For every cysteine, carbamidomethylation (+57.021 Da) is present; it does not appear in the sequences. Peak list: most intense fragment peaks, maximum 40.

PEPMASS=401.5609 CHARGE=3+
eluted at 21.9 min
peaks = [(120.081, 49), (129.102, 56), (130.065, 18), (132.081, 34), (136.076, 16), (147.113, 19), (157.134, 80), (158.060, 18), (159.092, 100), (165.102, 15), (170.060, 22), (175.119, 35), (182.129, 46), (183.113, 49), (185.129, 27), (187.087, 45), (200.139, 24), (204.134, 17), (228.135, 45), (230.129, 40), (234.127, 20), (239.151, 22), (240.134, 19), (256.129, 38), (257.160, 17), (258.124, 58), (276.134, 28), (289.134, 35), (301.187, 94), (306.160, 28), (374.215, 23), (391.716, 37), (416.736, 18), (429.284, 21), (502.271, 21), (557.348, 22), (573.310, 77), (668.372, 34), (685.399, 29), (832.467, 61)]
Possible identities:
1) LAWFQQKPGK	99%
Calculated monoisotopic mass: 1201.6608 Da; Bond coverage: 7 of 9; Specificity: one end was not made by the enzyme
Fragment assignments:
147.113 → y1
204.134 → y2
301.187 → y3
429.284 → y4
685.399 → y6
832.467 → y7
416.736 → y7²⁺
185.129 → b2
129.102 → y1-H2O
668.372 → y6-NH3
157.134 → a2
120.081 → imm F
159.092 → imm W

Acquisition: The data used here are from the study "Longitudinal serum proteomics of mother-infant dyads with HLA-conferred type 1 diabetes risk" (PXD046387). The sample was sourced from Homo sapiens. Conditions of this sample: material: serum; clinical group: HLA-conferred type 1 diabetes risk; time: time of delivery. The peptides result from digestion with trypsin. The measurements used Q Exactive HF as the mass spectrometer and HCD for fragmentation.